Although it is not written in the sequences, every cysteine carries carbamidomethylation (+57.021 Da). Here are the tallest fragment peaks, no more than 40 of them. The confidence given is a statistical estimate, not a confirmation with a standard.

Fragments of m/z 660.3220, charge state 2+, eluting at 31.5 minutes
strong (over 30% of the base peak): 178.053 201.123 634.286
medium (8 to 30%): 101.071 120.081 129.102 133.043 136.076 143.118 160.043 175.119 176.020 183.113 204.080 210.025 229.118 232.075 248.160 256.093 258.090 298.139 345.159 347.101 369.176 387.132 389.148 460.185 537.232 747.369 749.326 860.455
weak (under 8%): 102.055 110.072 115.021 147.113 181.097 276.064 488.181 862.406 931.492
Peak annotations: 102.055 imm. E, 129.102 y1-H2O, 133.043 imm. C(cam), 147.113 y1, 201.123 a2, 229.118 b2, 248.160 y2, 345.159 internal CAL, 347.101 internal DCA, 387.132 internal PCE, 389.148 b3, 460.185 b4, 488.181 internal PCET, 537.232 y4, 634.286 y5, 747.369 y6, 860.455 y7, 931.492 y8
What it could be:
  IDCALIPCETK, very strong, 99%
Error: +2.5 ppm
Explained intensity: 53%
Bond coverage: 8 of 10
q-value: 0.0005
Residues the ladder does not order: I1-D2, C8-E9

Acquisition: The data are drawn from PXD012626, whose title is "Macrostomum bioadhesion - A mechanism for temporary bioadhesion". Taxon: Macrostomum lignano. The protease here was trypsin. Acquired on Q Exactive with HCD.